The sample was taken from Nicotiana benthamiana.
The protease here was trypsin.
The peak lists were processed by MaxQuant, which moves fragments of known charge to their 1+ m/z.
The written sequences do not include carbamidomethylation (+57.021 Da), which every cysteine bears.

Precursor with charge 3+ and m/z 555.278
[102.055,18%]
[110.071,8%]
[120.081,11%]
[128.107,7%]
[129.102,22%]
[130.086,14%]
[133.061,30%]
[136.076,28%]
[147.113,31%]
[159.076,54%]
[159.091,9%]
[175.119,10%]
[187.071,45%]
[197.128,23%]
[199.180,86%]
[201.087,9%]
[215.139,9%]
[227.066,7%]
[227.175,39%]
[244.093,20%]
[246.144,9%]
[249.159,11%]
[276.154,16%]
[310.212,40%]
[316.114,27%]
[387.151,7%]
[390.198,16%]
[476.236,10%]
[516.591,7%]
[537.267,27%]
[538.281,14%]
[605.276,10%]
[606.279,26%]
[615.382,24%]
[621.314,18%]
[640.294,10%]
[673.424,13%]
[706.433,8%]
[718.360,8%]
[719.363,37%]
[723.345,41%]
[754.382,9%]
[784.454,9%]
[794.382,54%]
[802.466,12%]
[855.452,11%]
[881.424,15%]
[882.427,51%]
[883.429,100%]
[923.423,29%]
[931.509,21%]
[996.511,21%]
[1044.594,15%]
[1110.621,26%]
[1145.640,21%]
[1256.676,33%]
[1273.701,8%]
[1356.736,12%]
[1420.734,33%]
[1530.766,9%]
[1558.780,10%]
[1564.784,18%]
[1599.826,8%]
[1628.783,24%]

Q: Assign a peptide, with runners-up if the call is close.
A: DQM[Oxidation]QTLEEAKDVLK (secure)

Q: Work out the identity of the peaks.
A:
mz,ion
102.055,imm. E
129.102,y1-H2O
130.086,y1-NH3
147.113,y1
227.066,b2-NH3
244.093,b2
673.424,y6
784.454,y7-H2O
802.466,y7
931.509,y8
1044.594,y9
1145.640,y10
1256.676,y11-NH3
1273.701,y11
1356.736,y12-CH4SO
1420.734,y12

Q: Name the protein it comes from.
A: Pre-mRNA-splicing factor SYF1 (LOC104248341, A0A1U7YLM7, Nicotiana sylvestris), residues 780 to 793; it is shared, with other genes numbering 2.

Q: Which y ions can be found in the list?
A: y1, y6, y7, y8, y9, y10, y11 and y12.

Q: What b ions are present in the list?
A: b2.